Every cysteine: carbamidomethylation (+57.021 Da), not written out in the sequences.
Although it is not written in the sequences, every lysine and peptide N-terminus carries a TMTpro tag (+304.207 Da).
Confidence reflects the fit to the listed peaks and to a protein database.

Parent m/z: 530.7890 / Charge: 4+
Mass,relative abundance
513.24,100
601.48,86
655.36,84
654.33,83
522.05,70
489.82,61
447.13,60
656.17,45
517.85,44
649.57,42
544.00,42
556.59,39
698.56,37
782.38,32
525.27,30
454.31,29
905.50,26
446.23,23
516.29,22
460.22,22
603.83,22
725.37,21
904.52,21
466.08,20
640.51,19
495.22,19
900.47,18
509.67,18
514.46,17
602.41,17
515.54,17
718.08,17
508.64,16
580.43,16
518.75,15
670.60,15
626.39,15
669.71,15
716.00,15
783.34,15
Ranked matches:
#1 YWAGHDKEAAAHR, almost certain, 99%
Modifications: only the fixed ones | Precursor error: +2.8 ppm | Bonds covered: 7 of 12 | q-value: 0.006 | Protein match: Contactin-1 (Cntn1, Q63198) | Protein positions: 846-858 | Taxon: Rattus norvegicus
Interpreted peaks: 447.13: y(9)+++ | 454.31: y(4)+ | 489.82: y(11)+++ or b(7)+++ | 517.85: b(6)++ | 525.27: y(5)+ | 544.00: y(7)++ | 556.59: b(9)+++ | 601.48: y(8)++ | 626.39: a(2)+ | 649.57: b(12)+++ | 654.33: y(6)+ or b(2)+ | 669.71: y(9)++ | 698.56: y(10)++ | 725.37: b(3)+ | 782.38: b(4)+ | 783.34: b(4)+ isotope

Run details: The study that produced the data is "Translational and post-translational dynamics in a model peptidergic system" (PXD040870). The sample originates from Rattus norvegicus. Experimental condition: strain: Sprague Dawley; material: supraoptic nucleus (neuronal cell bodies); group: treatments mixed within TMT plex: control and 48 h water deprivation; fraction: 12. Protein digestion was performed with trypsin. Setup: Orbitrap Fusion Lumos, CID. Fragments were measured at unit resolution, so match them within 0.5 m/z.